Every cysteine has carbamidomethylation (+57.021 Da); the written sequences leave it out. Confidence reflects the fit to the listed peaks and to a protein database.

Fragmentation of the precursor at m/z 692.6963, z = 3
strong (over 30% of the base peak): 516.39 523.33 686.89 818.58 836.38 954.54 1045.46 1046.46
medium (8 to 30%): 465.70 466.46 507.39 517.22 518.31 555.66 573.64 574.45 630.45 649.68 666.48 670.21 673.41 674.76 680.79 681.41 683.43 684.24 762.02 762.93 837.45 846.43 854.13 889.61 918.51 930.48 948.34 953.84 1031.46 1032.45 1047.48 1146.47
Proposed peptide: FRGDVELLTPGIEMIEEK 90%
Chemical formula: C92H150N22O30S
Theoretical neutral mass: 2075.0609 Da
Mass error: +3.0 ppm
Matched intensity: 48%
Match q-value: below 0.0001
Protein: Cobyric acid synthase (cobQ, A0ABT5UPP0)
Species: Eubacterium limosum
Observed mass: 2075.067 Da
Peaks accounted for:
507.39 b9-H2O++
516.39 b9++
523.33 y9++
573.64 y10++
630.45 y11++
836.38 b15++
930.48 b8
948.34 y8
1031.46 b9
1032.45 b9 isotope
1045.46 y9
1046.46 y9 isotope
1146.47 y10

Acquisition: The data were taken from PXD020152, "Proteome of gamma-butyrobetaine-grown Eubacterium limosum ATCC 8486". Taxon: Eubacterium limosum. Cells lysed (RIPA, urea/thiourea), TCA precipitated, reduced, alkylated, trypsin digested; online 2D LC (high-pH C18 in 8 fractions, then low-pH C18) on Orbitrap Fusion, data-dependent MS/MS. Conditions of this sample: strain: ATCC 8486; genome: CP019962.1; material: cells; treatment: gamma-butyrobetaine as growth substrate; dose: 50 mM; medium: defined anaerobic low salt medium. Cleavage enzyme: trypsin. Instrument | Orbitrap Fusion. Fragment tolerance: 0.5 m/z.